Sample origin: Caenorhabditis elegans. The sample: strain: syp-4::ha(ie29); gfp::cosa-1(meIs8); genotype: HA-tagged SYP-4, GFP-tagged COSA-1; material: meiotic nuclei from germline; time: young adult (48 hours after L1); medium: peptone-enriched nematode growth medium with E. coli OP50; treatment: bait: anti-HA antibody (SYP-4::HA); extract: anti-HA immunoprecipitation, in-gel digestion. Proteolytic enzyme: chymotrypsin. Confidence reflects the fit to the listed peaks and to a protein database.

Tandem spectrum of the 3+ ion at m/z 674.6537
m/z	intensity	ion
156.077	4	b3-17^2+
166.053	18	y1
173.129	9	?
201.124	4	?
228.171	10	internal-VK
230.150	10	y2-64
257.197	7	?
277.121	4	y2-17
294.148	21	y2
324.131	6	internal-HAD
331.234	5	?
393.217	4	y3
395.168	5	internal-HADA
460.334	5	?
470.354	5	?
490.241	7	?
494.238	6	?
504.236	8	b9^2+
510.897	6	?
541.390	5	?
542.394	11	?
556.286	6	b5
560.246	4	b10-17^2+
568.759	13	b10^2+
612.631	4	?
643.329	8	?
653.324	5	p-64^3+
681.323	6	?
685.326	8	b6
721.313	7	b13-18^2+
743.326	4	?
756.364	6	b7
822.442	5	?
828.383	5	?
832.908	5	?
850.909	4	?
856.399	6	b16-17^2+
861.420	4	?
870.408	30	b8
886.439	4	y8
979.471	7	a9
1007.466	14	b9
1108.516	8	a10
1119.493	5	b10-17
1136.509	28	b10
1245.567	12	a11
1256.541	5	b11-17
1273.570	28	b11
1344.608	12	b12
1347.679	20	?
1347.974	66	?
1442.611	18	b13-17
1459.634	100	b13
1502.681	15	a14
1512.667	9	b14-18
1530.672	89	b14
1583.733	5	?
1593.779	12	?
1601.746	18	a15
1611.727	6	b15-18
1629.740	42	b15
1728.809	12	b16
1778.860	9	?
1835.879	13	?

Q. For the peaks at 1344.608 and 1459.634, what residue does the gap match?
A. For a gap of 115.026, the match is aspartate (D), with residue mass 115.027.

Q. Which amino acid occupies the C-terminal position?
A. Methionine, symbol M.

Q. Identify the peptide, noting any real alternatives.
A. GNRVEEANHEHADAVVKM[Oxidation] (confidence 99%)